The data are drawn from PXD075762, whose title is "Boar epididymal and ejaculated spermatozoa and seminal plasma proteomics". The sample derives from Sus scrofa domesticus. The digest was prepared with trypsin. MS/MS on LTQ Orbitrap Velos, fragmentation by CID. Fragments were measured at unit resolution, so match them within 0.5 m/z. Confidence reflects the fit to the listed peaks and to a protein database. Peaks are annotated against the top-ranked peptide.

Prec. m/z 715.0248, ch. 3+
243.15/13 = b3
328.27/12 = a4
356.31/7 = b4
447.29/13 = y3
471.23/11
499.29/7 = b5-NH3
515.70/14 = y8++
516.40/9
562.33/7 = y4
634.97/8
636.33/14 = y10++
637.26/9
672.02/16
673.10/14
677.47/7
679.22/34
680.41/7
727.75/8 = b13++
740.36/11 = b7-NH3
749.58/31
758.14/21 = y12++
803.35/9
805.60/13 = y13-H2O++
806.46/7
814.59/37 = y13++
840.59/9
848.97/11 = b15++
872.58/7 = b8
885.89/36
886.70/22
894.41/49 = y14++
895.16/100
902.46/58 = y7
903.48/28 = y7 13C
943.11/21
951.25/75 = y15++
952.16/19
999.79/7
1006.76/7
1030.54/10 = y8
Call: GGQIC(+57.02)LQDIKKPDQDNWK
Probability: 99%
Formula: C92H147N27O30S | Calculated monoisotopic mass: 2142.0528 Da | Precursor error: -0.1 ppm | Intensity explained: 52% | Cleavages seen: 10 of 17 | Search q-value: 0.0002 | Observed mass: 2142.053 Da